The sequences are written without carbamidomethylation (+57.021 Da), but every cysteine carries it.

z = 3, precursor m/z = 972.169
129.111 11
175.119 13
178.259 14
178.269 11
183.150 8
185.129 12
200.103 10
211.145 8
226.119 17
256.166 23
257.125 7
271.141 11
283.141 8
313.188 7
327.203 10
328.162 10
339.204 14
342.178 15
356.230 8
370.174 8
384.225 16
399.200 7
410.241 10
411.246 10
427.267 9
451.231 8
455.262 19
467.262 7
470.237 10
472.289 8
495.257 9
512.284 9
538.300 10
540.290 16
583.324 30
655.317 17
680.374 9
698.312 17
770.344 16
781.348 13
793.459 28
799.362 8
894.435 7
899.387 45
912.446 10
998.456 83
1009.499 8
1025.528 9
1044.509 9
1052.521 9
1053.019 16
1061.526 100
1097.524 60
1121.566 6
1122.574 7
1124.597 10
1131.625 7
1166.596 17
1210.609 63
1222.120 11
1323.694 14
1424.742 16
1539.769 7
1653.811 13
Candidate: LAAAGAQPIPQGSVNDTILVVEDDEHVR
Probability: 0.50
Lower-ranked matches: LAAAGAQPLPQGSVNDTILVVEDDEHVR - 0.50
Neutral mass: 2913.485 Da
Fragment matches, assuming the first: [(175.119, "y1"), (183.150, "internal-PI-CO"), (185.129, "b2"), (200.103, "internal-AQ"), (211.145, "internal-PI"), (226.119, "internal-QP"), (256.166, "b3"), (257.125, "internal-GAQ"), (271.141, "internal-AAAG"), (283.141, "internal-PQG"), (327.203, "b4"), (328.162, "y5²⁺"), (339.204, "internal-QPI"), (356.230, "a5"), (370.174, "internal-PQGS"), (384.225, "b5"), (410.241, "internal-AQPI"), (411.246, "y3"), (427.267, "a6"), (455.262, "b6"), (540.290, "y4"), (583.324, "b7"), (655.317, "y5"), (680.374, "b8"), (770.344, "y6"), (793.459, "b9"), (899.387, "y7"), (998.456, "y8"), (1052.521, "y19-H2O²⁺"), (1053.019, "y19-NH3²⁺"), (1061.526, "y19²⁺"), (1097.524, "y9"), (1166.596, "y21²⁺"), (1210.609, "y10"), (1222.120, "y22-NH3²⁺"), (1323.694, "y11"), (1424.742, "y12"), (1539.769, "y13"), (1653.811, "y14")]

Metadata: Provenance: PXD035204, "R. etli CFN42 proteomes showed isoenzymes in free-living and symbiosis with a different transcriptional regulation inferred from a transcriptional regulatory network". The sample was taken from Rhizobium etli CFN 42. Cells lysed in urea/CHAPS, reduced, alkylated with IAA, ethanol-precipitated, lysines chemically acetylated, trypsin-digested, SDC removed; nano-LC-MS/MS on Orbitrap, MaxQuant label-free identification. Proteins were digested with trypsin. MS/MS on LTQ, fragmentation by HCD.